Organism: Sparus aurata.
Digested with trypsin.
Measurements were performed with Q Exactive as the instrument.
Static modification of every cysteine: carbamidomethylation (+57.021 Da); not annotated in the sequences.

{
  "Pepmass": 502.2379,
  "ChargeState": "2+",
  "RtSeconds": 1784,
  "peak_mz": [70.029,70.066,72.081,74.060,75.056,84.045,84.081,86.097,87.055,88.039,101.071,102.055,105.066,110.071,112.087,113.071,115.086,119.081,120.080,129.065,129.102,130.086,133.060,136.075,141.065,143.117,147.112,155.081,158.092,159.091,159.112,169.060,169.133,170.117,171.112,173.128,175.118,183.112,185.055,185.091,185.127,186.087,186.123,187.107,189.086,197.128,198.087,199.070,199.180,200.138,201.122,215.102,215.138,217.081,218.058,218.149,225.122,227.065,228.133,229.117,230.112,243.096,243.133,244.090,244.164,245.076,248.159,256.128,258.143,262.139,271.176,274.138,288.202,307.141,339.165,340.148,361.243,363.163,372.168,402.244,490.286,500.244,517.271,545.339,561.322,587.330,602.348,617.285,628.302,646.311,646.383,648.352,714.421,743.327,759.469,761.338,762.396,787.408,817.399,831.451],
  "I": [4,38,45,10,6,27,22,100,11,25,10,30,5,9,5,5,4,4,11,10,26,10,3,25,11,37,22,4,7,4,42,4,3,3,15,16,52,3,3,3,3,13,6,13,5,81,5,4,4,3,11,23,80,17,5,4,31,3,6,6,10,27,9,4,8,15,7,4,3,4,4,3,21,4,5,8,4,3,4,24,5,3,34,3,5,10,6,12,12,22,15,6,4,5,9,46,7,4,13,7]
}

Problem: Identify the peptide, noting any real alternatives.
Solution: ELDEDNIR (near certain)

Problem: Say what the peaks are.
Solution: y1 (175.12); y2 (288.20); y3 (402.24); y4 (517.27); y5 (646.31); y6 (761.34); b2 (243.13); y1-NH3 (158.09); y2-NH3 (271.18); y4-NH3 (500.24); y5-H2O (628.30); y6-H2O (743.33); y6-H2O(2+) (372.17); b2-H2O (225.12); b3-H2O (340.15); a1 (102.06); a2 (215.14); immonium E-H2O (84.05); immonium L/I (86.10); immonium N (87.06); immonium D (88.04); immonium R-NH3 (112.09)

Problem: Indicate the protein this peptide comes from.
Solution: Coactosin-like protein (COTL1, A0A671UQZ4), residues 119 to 126.

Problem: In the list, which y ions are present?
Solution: y1, y2, y3, y4, y5 and y6.